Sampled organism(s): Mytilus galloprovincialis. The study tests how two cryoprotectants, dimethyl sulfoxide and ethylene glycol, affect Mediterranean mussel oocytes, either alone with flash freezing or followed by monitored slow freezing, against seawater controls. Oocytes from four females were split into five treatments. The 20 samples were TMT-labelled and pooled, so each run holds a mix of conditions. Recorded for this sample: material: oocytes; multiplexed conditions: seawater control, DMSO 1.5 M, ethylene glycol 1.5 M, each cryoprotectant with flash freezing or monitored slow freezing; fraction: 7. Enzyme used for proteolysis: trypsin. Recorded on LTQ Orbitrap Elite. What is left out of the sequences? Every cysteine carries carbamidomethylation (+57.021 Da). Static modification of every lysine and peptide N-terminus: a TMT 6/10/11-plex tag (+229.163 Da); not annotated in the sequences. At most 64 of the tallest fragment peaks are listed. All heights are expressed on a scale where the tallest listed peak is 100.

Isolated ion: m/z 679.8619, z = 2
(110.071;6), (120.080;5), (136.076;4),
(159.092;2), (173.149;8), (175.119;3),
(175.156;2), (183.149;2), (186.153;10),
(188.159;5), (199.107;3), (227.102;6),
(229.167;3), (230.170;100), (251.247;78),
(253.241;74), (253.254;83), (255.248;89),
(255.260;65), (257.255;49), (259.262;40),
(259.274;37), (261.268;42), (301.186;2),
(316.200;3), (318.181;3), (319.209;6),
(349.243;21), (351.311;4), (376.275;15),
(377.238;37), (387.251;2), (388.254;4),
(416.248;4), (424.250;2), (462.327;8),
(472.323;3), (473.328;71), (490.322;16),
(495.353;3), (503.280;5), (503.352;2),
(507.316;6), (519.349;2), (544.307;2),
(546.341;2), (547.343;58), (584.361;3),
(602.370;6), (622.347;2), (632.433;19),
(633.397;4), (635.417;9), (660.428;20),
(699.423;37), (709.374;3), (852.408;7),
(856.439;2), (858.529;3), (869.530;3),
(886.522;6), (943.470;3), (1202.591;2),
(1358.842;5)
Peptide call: WSFSDMK, 90%
Molecular formula: C57[13C]8H97N11[15N]2O16S
Precursor error: -1.0 ppm
Bond coverage: 6 of 6
Source protein: Inositol 1,4,5-trisphosphate receptor (MGAL_10B034685, A0A8B6FUU9)
Taxon: Mytilus galloprovincialis
Measured neutral mass: 1357.709 Da
Residues the ladder does not order: none
Interpreted peaks: 230.170 = cleaved tag; 376.275 = y1; 852.408 = b5; 507.316 = y2; 120.080 = immonium F; 503.280 = b2; 388.254 = a1; 416.248 = b1; 709.374 = y4; 943.470 = y6; 159.092 = immonium W; 856.439 = y5; 622.347 = y3
Likely interfering peptide: FIGIPEPK, 2+, precursor 679.93. Ions: 473.328 = y2; 490.322 = b2; 547.343 = b3; 602.370 = y3; 660.428 = b4; 699.423 = y4; 869.530 = y6; 886.522 = b6